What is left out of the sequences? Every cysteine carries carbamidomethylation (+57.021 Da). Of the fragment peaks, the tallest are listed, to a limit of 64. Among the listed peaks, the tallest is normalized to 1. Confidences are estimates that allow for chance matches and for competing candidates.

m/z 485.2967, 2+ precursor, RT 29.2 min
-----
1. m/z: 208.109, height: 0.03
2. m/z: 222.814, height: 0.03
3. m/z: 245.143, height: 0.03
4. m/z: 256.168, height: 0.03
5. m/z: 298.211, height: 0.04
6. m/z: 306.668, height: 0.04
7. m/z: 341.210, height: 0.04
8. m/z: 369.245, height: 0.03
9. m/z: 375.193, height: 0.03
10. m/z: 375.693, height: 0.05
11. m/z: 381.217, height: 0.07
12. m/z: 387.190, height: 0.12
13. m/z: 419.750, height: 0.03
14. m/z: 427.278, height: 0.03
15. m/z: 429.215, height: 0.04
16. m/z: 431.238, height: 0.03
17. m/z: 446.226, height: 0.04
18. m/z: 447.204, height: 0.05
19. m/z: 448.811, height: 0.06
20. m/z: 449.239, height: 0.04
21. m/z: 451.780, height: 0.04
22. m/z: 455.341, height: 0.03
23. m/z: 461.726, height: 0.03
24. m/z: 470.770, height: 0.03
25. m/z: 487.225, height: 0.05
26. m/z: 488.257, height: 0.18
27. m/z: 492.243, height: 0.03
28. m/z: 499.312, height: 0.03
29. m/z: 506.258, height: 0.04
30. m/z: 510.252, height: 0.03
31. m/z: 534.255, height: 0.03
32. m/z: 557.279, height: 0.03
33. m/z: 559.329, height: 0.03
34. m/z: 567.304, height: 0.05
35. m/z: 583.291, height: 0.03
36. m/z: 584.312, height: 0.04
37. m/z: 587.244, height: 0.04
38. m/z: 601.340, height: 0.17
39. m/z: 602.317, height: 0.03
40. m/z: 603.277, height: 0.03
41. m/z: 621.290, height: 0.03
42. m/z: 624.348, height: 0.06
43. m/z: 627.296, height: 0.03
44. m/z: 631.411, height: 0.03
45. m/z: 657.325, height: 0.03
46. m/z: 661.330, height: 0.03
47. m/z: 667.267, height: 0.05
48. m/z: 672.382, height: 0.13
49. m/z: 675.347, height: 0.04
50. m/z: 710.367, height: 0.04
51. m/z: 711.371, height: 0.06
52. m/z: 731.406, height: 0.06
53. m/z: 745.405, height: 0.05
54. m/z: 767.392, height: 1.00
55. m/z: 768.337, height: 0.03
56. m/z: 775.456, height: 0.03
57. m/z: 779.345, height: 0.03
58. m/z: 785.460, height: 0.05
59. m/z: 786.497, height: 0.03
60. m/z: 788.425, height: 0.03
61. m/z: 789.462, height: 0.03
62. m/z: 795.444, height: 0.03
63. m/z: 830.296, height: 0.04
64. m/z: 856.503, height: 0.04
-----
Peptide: IALALGGGAAR (prob. 99%)
PTMs: none | Monoisotopic mass: 968.5767 Da | Backbone bonds with an ion: 6 of 10 | Observed mass: 968.579 Da | Residues whose order the peaks leave open: G7-R11
Matched peaks: 488.257 -> y6, 601.340 -> y7, 672.382 -> y8, 785.460 -> y9, 584.312 -> y7-NH3, 298.211 -> b3, 856.503 -> y10, 369.245 -> b4, 431.238 -> y5

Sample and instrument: Biological source: Brucella abortus. Conditions of this sample: material: cell lysate; extract: Strep-tag affinity pull-down of MpcA (MagStrep XT beads). The protease used was trypsin. The mass spectrometer was timsTOF Pro.